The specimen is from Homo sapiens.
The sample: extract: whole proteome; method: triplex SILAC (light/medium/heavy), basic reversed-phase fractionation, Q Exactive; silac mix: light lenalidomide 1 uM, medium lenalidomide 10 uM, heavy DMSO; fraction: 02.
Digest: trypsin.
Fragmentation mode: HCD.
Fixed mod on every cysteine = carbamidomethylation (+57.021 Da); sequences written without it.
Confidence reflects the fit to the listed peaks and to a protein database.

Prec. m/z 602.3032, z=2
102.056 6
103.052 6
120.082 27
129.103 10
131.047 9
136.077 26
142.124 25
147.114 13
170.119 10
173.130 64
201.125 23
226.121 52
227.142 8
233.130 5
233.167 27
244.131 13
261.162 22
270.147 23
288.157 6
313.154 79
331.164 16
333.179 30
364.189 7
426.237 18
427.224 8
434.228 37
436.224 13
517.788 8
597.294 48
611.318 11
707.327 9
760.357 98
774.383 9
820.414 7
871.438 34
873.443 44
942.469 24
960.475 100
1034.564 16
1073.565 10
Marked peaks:
102.06,imm E
103.05,a(1)
129.10,y(1)-H2O
131.05,b(1)
136.08,imm Y
147.11,y(1)
173.13,IS-CO internal
201.13,IS internal
226.12,b(2)-H2O
244.13,b(2)
313.15,b(3)-H2O
331.16,b(3)
333.18,y(3)
364.19,SLY internal
426.24,b(4)-H2O
434.23,y(4)
597.29,y(5)
760.36,y(6)
873.44,y(7)
942.47,y(8)-H2O
960.48,y(8)
1073.57,y(9)
Likeliest peptide: (carb)-SISLYYTGEK
Confidence in the match: confident, 99%
Lower-ranked matches: none
Mods: carbamylation on the N-terminus; Molecular formula: C54H82N12O19; Theoretical neutral mass: 1202.5819 Da; Precursor mass error: +8.2 ppm; Bond coverage: 8 of 9; From protein: Nucleolin (NCL, P19338); Measured neutral mass: 1202.592 Da; Stretches of unproven order: G8-E9